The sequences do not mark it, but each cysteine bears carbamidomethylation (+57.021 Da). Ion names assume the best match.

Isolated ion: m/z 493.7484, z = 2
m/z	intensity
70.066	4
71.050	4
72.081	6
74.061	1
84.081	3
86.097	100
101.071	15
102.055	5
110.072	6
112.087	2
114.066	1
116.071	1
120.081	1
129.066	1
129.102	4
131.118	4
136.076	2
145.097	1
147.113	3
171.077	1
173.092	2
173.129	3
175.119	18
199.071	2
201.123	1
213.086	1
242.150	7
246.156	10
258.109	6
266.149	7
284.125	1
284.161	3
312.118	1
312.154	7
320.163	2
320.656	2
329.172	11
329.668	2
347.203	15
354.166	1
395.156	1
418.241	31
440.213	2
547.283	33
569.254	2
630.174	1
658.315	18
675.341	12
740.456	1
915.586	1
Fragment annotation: y1 (147.113), y3 (418.241), y4 (547.283), y5 (675.341), b3 (312.154), b4 (440.213), b5 (569.254), y1-H2O (129.102), y5-NH3 (658.315), y5-H2O^2 (329.172), a3 (284.161), Imm-P (70.066), Imm-V (72.081), Imm-K-NH3 (84.081), Imm-Q (101.071), Imm-E (102.055), Imm-R-NH3 (112.087)
Best match: DVPQEDRK (prob. 0.90)
Mods: none
Formula: C40H67N13O16
Matched intensity: 43%
Backbone bonds with an ion: 4 of 7
From protein: Ankyrin 3 (A0A8C0Q539)
Residues: 2732-2739
Protein's organism: Canis lupus
Observed mass: 985.482 Da
Order not fixed by the main ion series: D1-P3, D6-R7

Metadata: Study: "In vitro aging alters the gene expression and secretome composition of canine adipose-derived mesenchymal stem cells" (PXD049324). Sample source (organism): Canis lupus familiaris. The sample: strain: adipose-derived mesenchymal stem cells; material: secretome (conditioned culture medium); health: healthy donor; medium: serum-free DMEM low glucose, 48 h; extract: TCA/deoxycholate protein precipitation, trypsin digest. Digestion enzyme: trypsin. Instrument used: Q Exactive Plus.